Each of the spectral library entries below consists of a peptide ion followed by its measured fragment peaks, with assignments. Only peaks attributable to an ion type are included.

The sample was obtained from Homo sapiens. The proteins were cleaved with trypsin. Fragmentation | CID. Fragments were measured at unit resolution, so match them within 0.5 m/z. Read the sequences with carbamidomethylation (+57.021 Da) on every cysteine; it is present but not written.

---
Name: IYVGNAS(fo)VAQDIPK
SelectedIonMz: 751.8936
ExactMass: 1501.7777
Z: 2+
data:
  - [244.18, 114, "y2"]
  - [277.12, 79, "b2"]
  - [530.35, 85, "b5-NH3"]
  - [600.35, 108, "b6-H2O or y5"]
  - [601.36, 160, "b6-NH3"]
  - [613.97, 511, "y12^2"]
  - [618.36, 89, "b6"]
  - [671.39, 161, "y6"]
  - [672.35, 74, "y6+i"]
  - [695.52, 139, "y13^2"]
  - [716.33, 260, "b7-NH3"]
  - [717.33, 110, "b7-NH3+i"]
  - [733.39, 999, "b7"]
  - [770.43, 94, "y7"]
  - [885.56, 324, "y8"]
  - [886.57, 161, "y8+i"]
  - [956.49, 142, "y9"]
  - [1070.59, 96, "y10"]
  - [1127.65, 396, "y11"]
  - [1128.66, 179, "y11+i"]
  - [1226.74, 232, "y12"]
  - [1227.77, 106, "y12+i"]
  - [1259.77, 188, "b12"]
  - [1260.70, 90, "b12+i"]
How sure: 90%

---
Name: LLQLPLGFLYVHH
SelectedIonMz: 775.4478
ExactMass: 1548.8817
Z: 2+
data:
  - [355.24, 253, "b3"]
  - [356.22, 60, "b3+i"]
  - [440.36, 56, "a4"]
  - [468.34, 163, "b4"]
  - [469.30, 53, "b4+i"]
  - [555.25, 128, "y4"]
  - [662.56, 200, "y11^2"]
  - [668.41, 100, "y5"]
  - [678.62, 85, "b6"]
  - [815.64, 90, "y6"]
  - [872.41, 117, "y7"]
  - [873.44, 59, "y7+i"]
  - [995.45, 158, "b9"]
  - [996.61, 76, "b9+i"]
  - [1082.66, 999, "y9"]
  - [1083.65, 665, "y9+i"]
  - [1195.78, 158, "y10"]
  - [1196.77, 81, "y10+i"]
How sure: 99%